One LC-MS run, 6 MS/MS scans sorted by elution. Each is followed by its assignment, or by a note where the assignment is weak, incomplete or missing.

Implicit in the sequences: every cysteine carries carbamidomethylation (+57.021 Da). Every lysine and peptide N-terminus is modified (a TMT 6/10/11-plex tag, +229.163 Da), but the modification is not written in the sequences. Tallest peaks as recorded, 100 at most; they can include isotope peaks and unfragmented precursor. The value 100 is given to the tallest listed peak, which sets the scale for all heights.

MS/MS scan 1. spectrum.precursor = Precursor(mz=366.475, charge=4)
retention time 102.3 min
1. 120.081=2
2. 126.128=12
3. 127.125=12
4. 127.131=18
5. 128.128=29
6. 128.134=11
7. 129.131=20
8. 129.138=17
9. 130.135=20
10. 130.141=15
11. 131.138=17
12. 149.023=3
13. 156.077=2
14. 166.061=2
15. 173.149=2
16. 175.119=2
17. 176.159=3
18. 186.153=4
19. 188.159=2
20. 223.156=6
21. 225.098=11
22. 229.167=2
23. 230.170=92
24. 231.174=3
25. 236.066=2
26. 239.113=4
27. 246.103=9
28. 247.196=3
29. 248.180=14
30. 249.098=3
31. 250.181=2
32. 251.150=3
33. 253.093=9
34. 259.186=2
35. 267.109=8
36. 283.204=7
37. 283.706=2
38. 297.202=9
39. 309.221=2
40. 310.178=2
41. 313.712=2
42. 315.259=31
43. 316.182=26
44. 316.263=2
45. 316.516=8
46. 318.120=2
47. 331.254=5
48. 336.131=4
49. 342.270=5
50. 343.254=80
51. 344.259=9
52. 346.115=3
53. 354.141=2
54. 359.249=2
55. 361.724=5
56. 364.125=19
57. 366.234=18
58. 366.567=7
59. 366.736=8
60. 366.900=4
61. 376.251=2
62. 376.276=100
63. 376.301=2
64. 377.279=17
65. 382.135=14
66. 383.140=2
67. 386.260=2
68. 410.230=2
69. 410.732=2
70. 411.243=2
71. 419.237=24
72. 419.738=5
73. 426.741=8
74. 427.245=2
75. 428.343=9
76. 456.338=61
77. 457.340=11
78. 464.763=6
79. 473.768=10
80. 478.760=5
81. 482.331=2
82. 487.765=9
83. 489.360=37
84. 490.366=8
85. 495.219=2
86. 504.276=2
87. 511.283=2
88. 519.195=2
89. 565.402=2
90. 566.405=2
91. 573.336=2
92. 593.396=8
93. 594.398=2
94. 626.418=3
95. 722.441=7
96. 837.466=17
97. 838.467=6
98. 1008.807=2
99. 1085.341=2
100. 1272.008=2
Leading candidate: LLHEN[+0.9840]HLK (99%)
Molecular formula: C61[13C]8H113N15[15N]2O17; Measured neutral mass: 1461.871 Da; Residues whose order the peaks leave open: none
Peak identities: 126.128 = tag reporter | 127.125 = tag reporter | 127.131 = tag reporter | 128.128 = tag reporter | 128.134 = tag reporter | 129.131 = tag reporter | 129.138 = tag reporter | 130.135 = tag reporter | 130.141 = tag reporter | 131.138 = tag reporter | 223.156 = int. LH-CO | 225.098 = int. N[+0.9840]H-CO | 230.170 = intact tag | 231.174 = intact tag isotope | 239.113 = int. HE-CO | 249.098 = int. HE-H2O | 251.150 = int. LH | 253.093 = int. N[+0.9840]H | 267.109 = int. HE | 297.202 = b3++ | 313.712 = y3++ | 315.259 = a1 | 316.263 = a1 isotope | 343.254 = b1 | 344.259 = b1 isotope | 359.249 = y1-NH3 | 361.724 = b4++ | 364.125 = int. HEN[+0.9840]-H2O | 376.276 = y1 | 377.279 = y1 isotope | 382.135 = int. HEN[+0.9840] | 383.140 = int. HEN[+0.9840] isotope | 410.230 = b5-H2O++ | 410.732 = b5-H2O++ isotope | 419.237 = b5++ | 419.738 = b5++ isotope | 426.741 = y5-H2O++ | 427.245 = y5-H2O++ isotope | 428.343 = a2 | 456.338 = b2 | 457.340 = b2 isotope | 478.760 = b6-H2O++ | 487.765 = b6++ | 489.360 = y2 | 490.366 = y2 isotope | 495.219 = int. LHEN[+0.9840] | 504.276 = y6++ | 519.195 = int. HEN[+0.9840]H | 565.402 = a3 | 566.405 = a3 isotope | 593.396 = b3 | 594.398 = b3 isotope | 626.418 = y3 | 722.441 = b4 | 837.466 = b5 | 838.467 = b5 isotope

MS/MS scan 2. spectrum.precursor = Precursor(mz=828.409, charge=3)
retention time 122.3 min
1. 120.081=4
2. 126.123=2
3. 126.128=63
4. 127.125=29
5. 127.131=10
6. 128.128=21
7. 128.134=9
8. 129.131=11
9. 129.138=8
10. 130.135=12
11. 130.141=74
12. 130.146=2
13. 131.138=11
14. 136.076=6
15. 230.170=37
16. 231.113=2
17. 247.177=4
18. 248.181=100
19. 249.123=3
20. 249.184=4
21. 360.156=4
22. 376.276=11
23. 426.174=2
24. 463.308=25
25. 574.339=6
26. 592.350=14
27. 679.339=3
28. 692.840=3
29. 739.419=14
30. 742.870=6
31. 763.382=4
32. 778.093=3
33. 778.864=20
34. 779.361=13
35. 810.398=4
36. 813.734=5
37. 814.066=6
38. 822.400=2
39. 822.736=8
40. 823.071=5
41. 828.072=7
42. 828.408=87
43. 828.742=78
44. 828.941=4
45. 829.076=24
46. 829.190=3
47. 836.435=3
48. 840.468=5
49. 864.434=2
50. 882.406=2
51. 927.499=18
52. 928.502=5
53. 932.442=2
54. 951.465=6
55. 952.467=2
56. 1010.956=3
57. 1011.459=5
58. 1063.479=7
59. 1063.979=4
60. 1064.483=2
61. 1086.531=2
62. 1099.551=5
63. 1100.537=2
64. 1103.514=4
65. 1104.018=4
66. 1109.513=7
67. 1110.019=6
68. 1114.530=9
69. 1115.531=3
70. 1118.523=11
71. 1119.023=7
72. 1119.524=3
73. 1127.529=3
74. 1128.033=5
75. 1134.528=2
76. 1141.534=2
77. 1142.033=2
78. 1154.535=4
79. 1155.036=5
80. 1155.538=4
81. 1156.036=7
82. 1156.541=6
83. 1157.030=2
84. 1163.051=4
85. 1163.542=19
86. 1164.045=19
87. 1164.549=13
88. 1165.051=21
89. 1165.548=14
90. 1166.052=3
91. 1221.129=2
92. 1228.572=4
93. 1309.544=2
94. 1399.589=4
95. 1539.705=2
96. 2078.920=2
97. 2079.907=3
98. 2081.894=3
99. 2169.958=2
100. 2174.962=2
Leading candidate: Q[-17.0265]FTSSTSYNRGDSTFESK (70%)
Measured neutral mass: 2482.205 Da
Peak identities: 120.081 = imm F | 126.123 = tag reporter | 126.128 = tag reporter | 127.125 = tag reporter | 127.131 = tag reporter | 128.128 = tag reporter | 128.134 = tag reporter | 129.131 = tag reporter | 129.138 = tag reporter | 130.135 = tag reporter | 130.141 = tag reporter | 130.146 = tag reporter | 131.138 = tag reporter | 136.076 = imm Y | 230.170 = intact tag | 376.276 = y1 | 463.308 = y2 | 574.339 = y3-H2O | 592.350 = y3 | 692.840 = b10++ | 739.419 = y4 | 763.382 = b5 | 778.864 = b12++ | 779.361 = b12++ isotope | 810.398 = y12++ | 822.400 = p-H2O+++ | 822.736 = p-NH3+++ | 823.071 = p-NH3+++ isotope | 828.408 = p+++ | 828.742 = p+++ isotope | 829.076 = p+++ 2nd isotope | 836.435 = a6 | 840.468 = y5 | 864.434 = b6 | 927.499 = y6 | 928.502 = y6 isotope | 951.465 = b7 | 952.467 = b7 isotope | 1010.956 = b16++ | 1011.459 = b16++ isotope | 1086.531 = a8 | 1099.551 = y8 | 1114.530 = b8 | 1115.531 = b8 isotope | 1228.572 = b9 | 1539.705 = b12-NH3

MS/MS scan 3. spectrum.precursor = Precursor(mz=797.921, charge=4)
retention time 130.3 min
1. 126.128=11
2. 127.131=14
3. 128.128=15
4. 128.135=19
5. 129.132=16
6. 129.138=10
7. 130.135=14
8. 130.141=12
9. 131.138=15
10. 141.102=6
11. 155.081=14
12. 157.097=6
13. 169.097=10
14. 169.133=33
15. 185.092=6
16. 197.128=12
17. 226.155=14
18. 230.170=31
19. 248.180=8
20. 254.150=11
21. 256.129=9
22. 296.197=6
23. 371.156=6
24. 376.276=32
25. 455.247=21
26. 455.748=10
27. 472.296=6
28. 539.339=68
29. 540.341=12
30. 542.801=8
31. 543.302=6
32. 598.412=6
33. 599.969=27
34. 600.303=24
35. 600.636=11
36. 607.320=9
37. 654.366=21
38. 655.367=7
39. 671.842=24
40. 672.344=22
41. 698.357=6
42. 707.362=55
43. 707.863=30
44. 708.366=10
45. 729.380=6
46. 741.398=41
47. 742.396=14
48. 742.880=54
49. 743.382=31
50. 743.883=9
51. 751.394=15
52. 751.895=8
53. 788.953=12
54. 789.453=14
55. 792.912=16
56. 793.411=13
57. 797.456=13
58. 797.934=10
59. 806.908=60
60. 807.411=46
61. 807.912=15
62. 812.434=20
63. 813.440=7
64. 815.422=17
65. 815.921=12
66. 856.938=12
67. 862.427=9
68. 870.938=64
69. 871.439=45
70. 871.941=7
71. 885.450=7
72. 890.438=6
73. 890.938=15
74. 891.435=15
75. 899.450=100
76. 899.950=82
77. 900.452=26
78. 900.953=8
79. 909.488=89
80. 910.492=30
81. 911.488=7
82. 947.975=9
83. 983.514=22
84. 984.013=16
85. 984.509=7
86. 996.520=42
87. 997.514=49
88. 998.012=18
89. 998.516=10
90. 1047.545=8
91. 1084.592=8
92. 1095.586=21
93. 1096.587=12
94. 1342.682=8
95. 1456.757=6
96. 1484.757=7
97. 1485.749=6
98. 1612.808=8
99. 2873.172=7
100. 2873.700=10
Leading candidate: ELAQRQEEEAAQQGPVVVSPASDYK as its M+1 isotope (99%)
Molecular formula: C132[13C]8H225N35[15N]2O47; Measured neutral mass: 3187.655 Da (M+1 peak); Residues whose order the peaks leave open: E1-L2, A3-E7
Peak identities: 126.128 = tag reporter | 127.131 = tag reporter | 128.128 = tag reporter | 128.135 = tag reporter | 129.132 = tag reporter | 129.138 = tag reporter | 130.135 = tag reporter | 130.141 = tag reporter | 131.138 = tag reporter | 141.102 = int. PA-CO | 155.081 = int. GP | 157.097 = int. SP-CO | 169.097 = int. PA | 169.133 = int. PV-CO | 185.092 = int. SP | 197.128 = int. PV | 230.170 = intact tag | 254.150 = int. GPV | 256.129 = int. SPA | 296.197 = int. PVV | 371.156 = int. PASD | 376.276 = y1 | 455.247 = y6++ | 455.748 = y6++ isotope | 472.296 = b2 | 539.339 = y2 | 540.341 = y2 isotope | 542.801 = b7++ | 543.302 = b7++ isotope | 607.320 = b8++ | 654.366 = y3 | 655.367 = y3 isotope | 671.842 = b9++ | 672.344 = b9++ isotope | 698.357 = b10-H2O++ | 707.362 = b10++ | 707.863 = b10++ isotope | 708.366 = b10++ 2nd isotope | 741.398 = y4 | 742.396 = y4 isotope | 742.880 = b11++ | 743.382 = b11++ isotope | 743.883 = b11++ 2nd isotope | 806.908 = b12++ | 807.411 = b12++ isotope | 807.912 = b12++ 2nd isotope | 812.434 = y5 | 813.440 = y5 isotope | 862.427 = b13-NH3++ | 870.938 = b13++ | 871.439 = b13++ isotope | 871.941 = b13++ 2nd isotope | 890.438 = b14-H2O++ | 890.938 = b14-NH3++ | 891.435 = b14-NH3++ isotope | 899.450 = b14++ | 899.950 = b14++ isotope | 900.452 = b14++ 2nd isotope | 900.953 = b14++ 3rd isotope | 909.488 = y6 | 910.492 = y6 isotope | 911.488 = y6 2nd isotope | 947.975 = b15++ | 996.520 = y7 | 997.514 = b16++ | 998.012 = b16++ isotope | 998.516 = b16++ 2nd isotope | 1084.592 = b7 | 1095.586 = y8 | 1096.587 = y8 isotope | 1342.682 = b9 | 1456.757 = a11 | 1484.757 = b11 | 1485.749 = b11 isotope | 1612.808 = b12

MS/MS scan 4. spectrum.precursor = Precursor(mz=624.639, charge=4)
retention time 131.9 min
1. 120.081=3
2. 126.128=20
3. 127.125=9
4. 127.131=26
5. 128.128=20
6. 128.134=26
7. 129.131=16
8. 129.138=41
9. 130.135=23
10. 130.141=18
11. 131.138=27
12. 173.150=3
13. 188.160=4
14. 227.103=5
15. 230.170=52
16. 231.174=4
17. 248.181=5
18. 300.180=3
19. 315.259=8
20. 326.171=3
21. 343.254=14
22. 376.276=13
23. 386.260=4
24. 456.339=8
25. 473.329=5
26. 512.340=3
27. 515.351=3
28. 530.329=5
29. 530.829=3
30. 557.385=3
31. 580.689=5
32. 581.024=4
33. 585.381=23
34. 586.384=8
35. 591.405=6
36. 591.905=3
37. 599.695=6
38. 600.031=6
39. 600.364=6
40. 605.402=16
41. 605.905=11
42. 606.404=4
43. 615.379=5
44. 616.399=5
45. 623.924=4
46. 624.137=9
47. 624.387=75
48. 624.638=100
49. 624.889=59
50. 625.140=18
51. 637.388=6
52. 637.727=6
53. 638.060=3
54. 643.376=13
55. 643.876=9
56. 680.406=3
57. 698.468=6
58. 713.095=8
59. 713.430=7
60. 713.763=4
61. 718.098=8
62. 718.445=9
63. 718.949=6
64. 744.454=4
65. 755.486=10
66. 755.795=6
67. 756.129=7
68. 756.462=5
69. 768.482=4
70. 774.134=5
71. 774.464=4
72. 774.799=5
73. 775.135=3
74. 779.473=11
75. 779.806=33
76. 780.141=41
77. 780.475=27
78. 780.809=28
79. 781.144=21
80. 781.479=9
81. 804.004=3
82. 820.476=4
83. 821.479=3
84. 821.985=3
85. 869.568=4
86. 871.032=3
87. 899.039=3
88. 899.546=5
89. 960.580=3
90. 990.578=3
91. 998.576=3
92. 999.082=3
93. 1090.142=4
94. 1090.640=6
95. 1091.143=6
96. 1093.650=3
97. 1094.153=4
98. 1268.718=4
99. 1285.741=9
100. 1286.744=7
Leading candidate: LLELGPKPEVAQQTRK as its M+1 isotope (99%)
Molecular formula: C104[13C]12H199N26[15N]3O30; Measured neutral mass: 2494.527 Da (M+1 peak); Residues whose order the peaks leave open: P6-K7, P8-E9, A11-R15
Peak identities: 126.128 = tag reporter | 127.125 = tag reporter | 127.131 = tag reporter | 128.128 = tag reporter | 128.134 = tag reporter | 129.131 = tag reporter | 129.138 = tag reporter | 130.135 = tag reporter | 130.141 = tag reporter | 131.138 = tag reporter | 227.103 = int. PE | 230.170 = intact tag | 231.174 = intact tag isotope | 315.259 = a1 | 326.171 = int. PEV | 343.254 = b1 | 376.276 = y1 | 456.339 = b2 | 512.340 = int. GPK | 515.351 = y2-NH3 | 530.329 = y7++ | 530.829 = y7++ isotope | 557.385 = a3 | 580.689 = y11+++ | 581.024 = y11+++ isotope | 585.381 = b3 | 586.384 = b3 isotope | 599.695 = y12+++ | 600.031 = y12+++ isotope | 600.364 = y12+++ 2nd isotope | 605.402 = b7++ | 605.905 = b7++ isotope | 606.404 = b7++ 2nd isotope | 616.399 = y3-NH3 | 624.387 = p++++ | 624.638 = p++++ isotope | 624.889 = p++++ 2nd isotope | 625.140 = p++++ 3rd isotope | 637.388 = y13+++ | 637.727 = y13+++ isotope | 638.060 = y13+++ 2nd isotope | 643.376 = y9++ | 643.876 = y9++ isotope | 680.406 = y14+++ | 698.468 = b4 | 718.098 = y15+++ | 718.445 = b9++ | 718.949 = b9++ isotope | 744.454 = y4-NH3 | 755.486 = b5 | 899.039 = y12++ | 899.546 = y12++ isotope | 960.580 = y6 | 1268.718 = y9-NH3 | 1285.741 = y9 | 1286.744 = y9 isotope

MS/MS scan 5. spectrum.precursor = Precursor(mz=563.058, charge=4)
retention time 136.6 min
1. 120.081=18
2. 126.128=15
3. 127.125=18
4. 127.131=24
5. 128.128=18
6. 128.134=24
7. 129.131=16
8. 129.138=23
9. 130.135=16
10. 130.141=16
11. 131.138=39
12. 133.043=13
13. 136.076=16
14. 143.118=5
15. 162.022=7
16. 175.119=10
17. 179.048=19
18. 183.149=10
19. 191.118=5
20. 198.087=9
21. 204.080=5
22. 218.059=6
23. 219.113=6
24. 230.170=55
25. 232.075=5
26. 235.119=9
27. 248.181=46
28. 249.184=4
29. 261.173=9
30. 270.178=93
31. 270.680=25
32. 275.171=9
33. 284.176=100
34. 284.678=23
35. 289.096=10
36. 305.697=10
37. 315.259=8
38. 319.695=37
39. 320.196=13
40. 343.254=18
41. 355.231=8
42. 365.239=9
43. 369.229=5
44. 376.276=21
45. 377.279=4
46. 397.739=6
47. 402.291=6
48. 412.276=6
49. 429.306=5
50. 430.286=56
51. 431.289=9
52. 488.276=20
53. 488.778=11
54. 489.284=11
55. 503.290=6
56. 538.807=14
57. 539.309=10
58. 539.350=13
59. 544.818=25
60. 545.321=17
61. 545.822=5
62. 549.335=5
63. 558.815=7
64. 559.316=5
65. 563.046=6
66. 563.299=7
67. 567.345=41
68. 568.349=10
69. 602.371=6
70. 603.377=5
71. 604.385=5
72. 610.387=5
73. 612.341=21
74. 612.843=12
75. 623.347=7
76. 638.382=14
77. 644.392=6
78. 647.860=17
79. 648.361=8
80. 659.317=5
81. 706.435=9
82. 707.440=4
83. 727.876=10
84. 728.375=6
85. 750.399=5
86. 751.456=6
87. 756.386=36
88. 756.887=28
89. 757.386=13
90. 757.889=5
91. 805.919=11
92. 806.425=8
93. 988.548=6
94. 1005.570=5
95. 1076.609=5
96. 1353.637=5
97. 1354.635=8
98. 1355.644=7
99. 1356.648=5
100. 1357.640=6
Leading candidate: LSHAVGCAFAACLERK as its M+1 isotope (99%)
Molecular formula: C92[13C]8H164N26[15N]2O26S2; Measured neutral mass: 2248.203 Da (M+1 peak); Residues whose order the peaks leave open: A11-R15
Peak identities: 120.081 = imm F | 126.128 = tag reporter | 127.125 = tag reporter | 127.131 = tag reporter | 128.128 = tag reporter | 128.134 = tag reporter | 129.131 = tag reporter | 129.138 = tag reporter | 130.135 = tag reporter | 130.141 = tag reporter | 131.138 = tag reporter | 133.043 = imm C(cam) | 191.118 = int. AF-CO | 204.080 = int. CA-CO | 218.059 = int. GC | 219.113 = int. AF | 230.170 = intact tag | 232.075 = int. CA | 275.171 = b3-H2O++ | 284.176 = b3++ | 284.678 = b3++ isotope | 289.096 = int. GCA | 315.259 = a1 | 319.695 = b4++ | 320.196 = b4++ isotope | 343.254 = b1 | 369.229 = b5++ | 376.276 = y1 | 377.279 = y1 isotope | 397.739 = b6++ | 402.291 = a2 | 412.276 = b2-H2O | 430.286 = b2 | 431.289 = b2 isotope | 503.290 = y6++ | 538.807 = y7++ | 539.309 = y7++ isotope | 539.350 = a3 | 549.335 = b3-H2O | 567.345 = b3 | 568.349 = b3 isotope | 610.387 = a4 | 612.341 = y8++ | 612.843 = y8++ isotope | 638.382 = b4 | 644.392 = y3-NH3 | 647.860 = y9++ | 648.361 = y9++ isotope | 727.876 = y10++ | 728.375 = y10++ isotope | 756.386 = y11++ | 756.887 = y11++ isotope | 757.386 = y11++ 2nd isotope | 757.889 = y11++ 3rd isotope | 805.919 = y12++ | 806.425 = y12++ isotope | 988.548 = y6-NH3 | 1005.570 = y6 | 1076.609 = y7

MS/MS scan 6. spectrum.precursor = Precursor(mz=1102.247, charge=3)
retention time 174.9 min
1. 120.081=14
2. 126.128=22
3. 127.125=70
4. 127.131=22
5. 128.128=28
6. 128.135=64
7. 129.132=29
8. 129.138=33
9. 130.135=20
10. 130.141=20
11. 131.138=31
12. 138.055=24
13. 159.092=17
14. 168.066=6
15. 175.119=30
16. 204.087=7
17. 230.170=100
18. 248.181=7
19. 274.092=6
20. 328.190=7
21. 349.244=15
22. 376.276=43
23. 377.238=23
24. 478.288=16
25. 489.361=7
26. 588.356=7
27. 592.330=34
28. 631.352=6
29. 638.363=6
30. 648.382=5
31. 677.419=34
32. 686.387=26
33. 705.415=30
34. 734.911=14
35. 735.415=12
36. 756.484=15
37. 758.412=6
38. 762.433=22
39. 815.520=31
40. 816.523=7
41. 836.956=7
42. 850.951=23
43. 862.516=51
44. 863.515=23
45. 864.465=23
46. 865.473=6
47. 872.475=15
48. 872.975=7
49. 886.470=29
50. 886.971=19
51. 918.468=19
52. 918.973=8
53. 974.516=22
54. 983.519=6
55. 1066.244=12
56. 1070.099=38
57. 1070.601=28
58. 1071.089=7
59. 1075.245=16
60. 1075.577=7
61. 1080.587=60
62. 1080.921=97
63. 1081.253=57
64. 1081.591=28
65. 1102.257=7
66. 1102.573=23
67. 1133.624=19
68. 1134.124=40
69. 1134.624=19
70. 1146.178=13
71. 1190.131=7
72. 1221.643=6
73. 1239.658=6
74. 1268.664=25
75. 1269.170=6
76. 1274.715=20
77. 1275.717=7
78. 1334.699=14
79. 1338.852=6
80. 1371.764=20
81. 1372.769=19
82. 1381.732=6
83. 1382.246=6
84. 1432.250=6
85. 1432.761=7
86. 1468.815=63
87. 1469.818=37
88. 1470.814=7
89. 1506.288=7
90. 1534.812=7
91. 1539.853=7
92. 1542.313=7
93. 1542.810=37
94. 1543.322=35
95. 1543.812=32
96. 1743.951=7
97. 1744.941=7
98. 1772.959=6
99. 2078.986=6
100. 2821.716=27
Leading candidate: FTNIGPDTM[+15.9949]RVTWAPPPSIDLTNFLVR as its M+1 isotope (95%)
Molecular formula: C148[13C]4H236N37[15N]O42S; Measured neutral mass: 3303.719 Da (M+1 peak); Residues whose order the peaks leave open: P6-D7, T8-W13, P17-D20, L21-T22, N23-V26
Peak identities: 120.081 = imm F | 126.128 = tag reporter | 127.125 = tag reporter | 127.131 = tag reporter | 128.128 = tag reporter | 128.135 = tag reporter | 129.132 = tag reporter | 129.138 = tag reporter | 130.135 = tag reporter | 130.141 = tag reporter | 131.138 = tag reporter | 159.092 = imm W | 175.119 = y1 | 230.170 = intact tag | 349.244 = a1 | 377.238 = b1 | 478.288 = b2 | 592.330 = b3 | 631.352 = y5-NH3 | 648.382 = y5 | 677.419 = a4 | 686.387 = y12++ | 705.415 = b4 | 734.911 = y13++ | 735.415 = y13++ isotope | 762.433 = b5 | 862.516 = y7 | 863.515 = y7 isotope | 918.468 = b14++ | 918.973 = b14++ isotope | 974.516 = b7 | 1080.587 = p-CH4SO+++ | 1080.921 = p-CH4SO+++ isotope | 1081.253 = p-CH4SO+++ 2nd isotope | 1081.591 = p-CH4SO+++ 3rd isotope | 1274.715 = y11 | 1275.717 = y11 isotope | 1371.764 = y12 | 1372.769 = y12 isotope | 1468.815 = y13 | 1469.818 = y13 isotope | 1470.814 = y13 2nd isotope | 1539.853 = y14

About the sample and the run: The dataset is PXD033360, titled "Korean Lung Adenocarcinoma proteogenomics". Sample source (organism): Homo sapiens. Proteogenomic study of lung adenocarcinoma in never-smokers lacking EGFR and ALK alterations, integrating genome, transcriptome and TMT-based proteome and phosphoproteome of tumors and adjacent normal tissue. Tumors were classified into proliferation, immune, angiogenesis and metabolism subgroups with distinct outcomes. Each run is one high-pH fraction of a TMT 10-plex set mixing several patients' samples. Peptides were generated by digestion with trypsin. Instrument: Q Exactive, HCD.